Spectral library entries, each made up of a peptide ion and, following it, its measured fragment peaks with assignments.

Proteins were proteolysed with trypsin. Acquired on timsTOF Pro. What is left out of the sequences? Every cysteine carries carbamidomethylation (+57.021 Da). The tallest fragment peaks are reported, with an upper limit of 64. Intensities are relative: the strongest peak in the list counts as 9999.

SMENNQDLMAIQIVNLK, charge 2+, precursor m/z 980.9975
257.095 : 242
314.185 : 232
357.208 : 300 <y3-NH3>
358.219 : 246
374.239 : 1412 <y3>
375.173 : 280
462.161 : 253 <b4>
473.305 : 1406 <y4>
475.313 : 273
557.242 : 239
559.181 : 348 <b5-NH3>
576.205 : 1238 <b5>
586.387 : 1535 <y5>
625.326 : 232
684.296 : 501
687.244 : 1262 <b6-NH3>
693.399 : 242 <y12 2+>
696.286 : 396
698.420 : 515
699.278 : 355
704.252 : 331
704.275 : 474 <b6>
704.356 : 1047
714.447 : 5678 <y6>
766.293 : 259
779.219 : 253
785.245 : 273
798.927 : 314 <y14-NH3 2+>
801.267 : 802
803.327 : 266
807.440 : 474 <y14 2+>
807.932 : 1081
819.288 : 543 <b7>
827.531 : 2286 <y7>
834.846 : 256
871.955 : 1597 <y15 2+>
887.344 : 372
898.355 : 225
898.569 : 2671 <y8>
898.623 : 300
914.367 : 1187 <b8-H2O>
932.371 : 911 <b8>
949.372 : 246
972.478 : 870 <precursor-NH3 2+>
973.934 : 566
1029.364 : 604
1029.613 : 2783 <y9>
1063.412 : 679 <b9>
1118.431 : 454
1134.460 : 539 <b10>
1136.455 : 345
1143.692 : 392
1247.547 : 635 <b11>
1257.728 : 1705 <y11>
1259.525 : 331
1331.627 : 225
1375.591 : 259 <b12>
1926.941 : 989
1941.937 : 563
1942.873 : 925
1944.950 : 2132
1960.974 : 9999 <precursor>
1963.874 : 8378
2939.528 : 546
Confidence in the match: 0.99

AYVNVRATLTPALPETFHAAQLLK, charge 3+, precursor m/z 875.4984
197.124 : 165
260.198 : 261 <y2>
282.179 : 626 <internal PAL>
312.192 : 165 <internal LTP>
328.219 : 139
355.237 : 167
365.218 : 241
374.273 : 132
383.225 : 839 <internal LTPA>
395.255 : 221
396.267 : 179
403.196 : 147
451.309 : 139
452.287 : 247
457.210 : 151
461.268 : 135
478.300 : 602
480.311 : 132
489.732 : 141
490.121 : 129
496.312 : 1308
501.337 : 586 <y4>
508.272 : 213 <internal PALPE>
512.759 : 127
571.305 : 135
572.364 : 145
582.295 : 299
582.794 : 301
609.333 : 129
611.832 : 137
613.278 : 193
618.840 : 141 <y11-H2O 2+>
632.811 : 215
638.835 : 225
643.408 : 1193 <y6>
680.353 : 163
683.315 : 195 <internal PETFHA>
689.865 : 430
695.369 : 134
696.393 : 132
725.398 : 291
746.903 : 143
780.471 : 502 <y7>
877.494 : 139
882.416 : 339
893.454 : 155
927.532 : 512 <y8>
952.503 : 151
971.636 : 135
995.489 : 781
1028.585 : 430 <y9>
1031.595 : 151
1108.578 : 173
1157.629 : 315 <y10>
1254.678 : 8373 <y11>
1276.664 : 197
1367.759 : 1821 <y12>
1378.713 : 141
1438.805 : 436 <y13>
1440.819 : 129
1535.854 : 9999 <y14>
1636.915 : 410 <y15>
1731.966 : 542 <y16-H2O>
1749.980 : 1175 <y16>
Confidence in the match: 0.90

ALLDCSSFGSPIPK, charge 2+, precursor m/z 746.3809
244.163 : 558 <y2>
313.113 : 1086
314.097 : 451
331.119 : 743
398.199 : 548
409.214 : 430
413.239 : 502 <b4>
431.256 : 584
447.225 : 538
454.302 : 1317 <y4>
478.211 : 564
515.246 : 738
528.243 : 1158
533.256 : 3247
540.326 : 1501
545.271 : 876
556.243 : 446
562.292 : 517
598.353 : 2269 <y6>
618.303 : 702
620.316 : 564
633.826 : 476
634.304 : 1700
639.313 : 579
641.368 : 430
652.831 : 768
659.643 : 528
660.290 : 512 <b6>
678.355 : 435
682.370 : 671
686.341 : 1127
691.412 : 1588
694.307 : 707
705.336 : 1706
723.270 : 579
739.357 : 533
748.369 : 528
768.886 : 441
803.446 : 476
805.367 : 461
814.445 : 625 <y8-H2O>
818.421 : 1429
832.458 : 4492 <y8>
843.418 : 1900
855.441 : 451
905.454 : 3264
919.491 : 3774 <y9>
953.404 : 1742
956.504 : 2495
1027.547 : 732
1028.539 : 942
1052.526 : 2561
1079.517 : 4196 <y10>
1142.518 : 1173
1176.536 : 630 <y11-H2O>
1194.548 : 5434 <y11>
1252.645 : 564
1307.622 : 3206 <y12>
1401.668 : 702
1419.695 : 3325
1472.669 : 2126
1472.716 : 1629
1490.720 : 9999
2089.962 : 615
Confidence in the match: 0.99

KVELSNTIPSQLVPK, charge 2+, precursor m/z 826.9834
244.162 : 463 <y2>
298.101 : 150
317.115 : 103
343.233 : 152 <y3>
357.211 : 170 <b3>
369.141 : 142
387.150 : 581
424.286 : 166
426.232 : 166 <internal NTIP>
442.300 : 111 <a4>
458.183 : 164
470.293 : 116 <b4>
472.238 : 301
483.228 : 123
500.234 : 212
501.231 : 218
523.291 : 144
525.304 : 477 <internal PSQLV>
527.245 : 179
543.276 : 126
553.260 : 243
557.255 : 117
571.269 : 423
577.256 : 103
590.324 : 187 <b11-H2O 2+>
705.902 : 165
768.458 : 1582 <y7>
772.419 : 488 <b7>
867.486 : 651 <b8-H2O>
885.500 : 1700 <b8>
949.453 : 136
980.466 : 274
981.473 : 1113
982.589 : 135 <y9>
1079.534 : 151
1080.535 : 525
1096.634 : 164 <y10>
1150.565 : 106
1151.575 : 726
1179.609 : 105
1183.657 : 327 <y11>
1197.646 : 547 <b11>
1265.668 : 113
1293.721 : 240 <b12-NH3>
1296.744 : 155 <y12>
1310.730 : 968 <b12>
1381.807 : 175 <a13>
1409.800 : 564 <b13>
1425.797 : 149 <y13>
1617.837 : 164
1634.934 : 924
1652.800 : 396
1652.955 : 9999 <precursor>
Confidence in the match: 0.99